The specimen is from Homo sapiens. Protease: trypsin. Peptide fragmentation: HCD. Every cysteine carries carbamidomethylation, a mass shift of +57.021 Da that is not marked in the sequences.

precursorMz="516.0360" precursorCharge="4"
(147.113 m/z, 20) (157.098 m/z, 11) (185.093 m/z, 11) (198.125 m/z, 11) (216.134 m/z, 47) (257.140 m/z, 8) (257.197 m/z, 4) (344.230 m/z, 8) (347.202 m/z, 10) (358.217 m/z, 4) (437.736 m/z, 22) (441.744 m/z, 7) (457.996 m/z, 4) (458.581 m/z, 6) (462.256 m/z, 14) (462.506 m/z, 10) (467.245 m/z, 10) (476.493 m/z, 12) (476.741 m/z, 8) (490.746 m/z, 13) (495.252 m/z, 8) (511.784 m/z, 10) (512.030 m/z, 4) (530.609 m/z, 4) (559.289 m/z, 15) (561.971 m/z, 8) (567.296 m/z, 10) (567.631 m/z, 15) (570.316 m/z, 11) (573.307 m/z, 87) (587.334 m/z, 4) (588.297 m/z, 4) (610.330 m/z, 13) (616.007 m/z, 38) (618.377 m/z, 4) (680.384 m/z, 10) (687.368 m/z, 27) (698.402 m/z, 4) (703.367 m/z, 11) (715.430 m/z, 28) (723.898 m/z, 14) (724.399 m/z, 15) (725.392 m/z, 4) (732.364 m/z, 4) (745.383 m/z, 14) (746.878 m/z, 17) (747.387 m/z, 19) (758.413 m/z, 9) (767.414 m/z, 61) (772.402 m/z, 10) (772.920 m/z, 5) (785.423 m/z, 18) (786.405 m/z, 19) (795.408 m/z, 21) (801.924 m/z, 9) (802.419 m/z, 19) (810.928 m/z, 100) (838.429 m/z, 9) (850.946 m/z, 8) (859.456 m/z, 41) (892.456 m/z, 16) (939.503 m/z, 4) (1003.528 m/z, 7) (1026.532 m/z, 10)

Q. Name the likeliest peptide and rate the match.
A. {"SKKPSSSSLRNSSPIRMAK": "99%"}

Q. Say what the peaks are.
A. y1 (147.11), internal PS-CO (157.10), internal PS (185.09), b2-H2O (198.13), b2 (216.13), internal KK (257.20), b3 (344.23), y6^2 (358.22), y17^4 (462.26), y17^4 M+1 (462.51), prec-NH3^4 (511.78), prec-NH3^4 M+1 (512.03), y16^3 (573.31), y17^3 (616.01), y5 (618.38), y12^2 (680.38), y6-NH3 (698.40), y6 (715.43), y13^2 (723.90), y13^2 M+1 (724.40), y14-H2O^2 (758.41), y14^2 (767.41), y15-H2O^2 (801.92), y15-NH3^2 (802.42), y15^2 (810.93), y16-NH3^2 (850.95), y16^2 (859.46)